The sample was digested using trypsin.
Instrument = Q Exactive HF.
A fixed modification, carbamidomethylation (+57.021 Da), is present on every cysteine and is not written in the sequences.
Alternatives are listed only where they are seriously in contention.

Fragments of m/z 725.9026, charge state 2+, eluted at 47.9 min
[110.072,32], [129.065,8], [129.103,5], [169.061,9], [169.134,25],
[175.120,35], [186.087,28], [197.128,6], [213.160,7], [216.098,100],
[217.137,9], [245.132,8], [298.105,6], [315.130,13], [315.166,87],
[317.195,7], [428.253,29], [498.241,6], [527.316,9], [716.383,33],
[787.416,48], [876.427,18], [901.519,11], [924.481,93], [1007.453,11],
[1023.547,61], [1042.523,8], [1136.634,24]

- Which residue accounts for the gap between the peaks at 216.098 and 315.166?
  Here the gap is 99.068, a match for valine (V) with its residue mass of 99.068.

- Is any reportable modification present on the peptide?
  No, nothing to report.

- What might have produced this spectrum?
  TNVLVHAGGIWQR [near certain]

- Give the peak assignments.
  {"110.072": "immonium H", "129.065": "AG internal", "175.120": "y(1)", "186.087": "AGG internal", "213.160": "VL internal", "216.098": "b(2)", "315.166": "b(3)", "428.253": "b(4)", "527.316": "b(5)", "716.383": "y(6)", "787.416": "y(7)", "924.481": "y(8)", "1023.547": "y(9)", "1136.634": "y(10)"}

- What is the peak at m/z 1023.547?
  m/z 1023.547 is y(9): the last 9 residues (VHAGGIWQR), charge 1+.

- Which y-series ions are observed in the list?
  y1, y6, y7, y8, y9 and y10.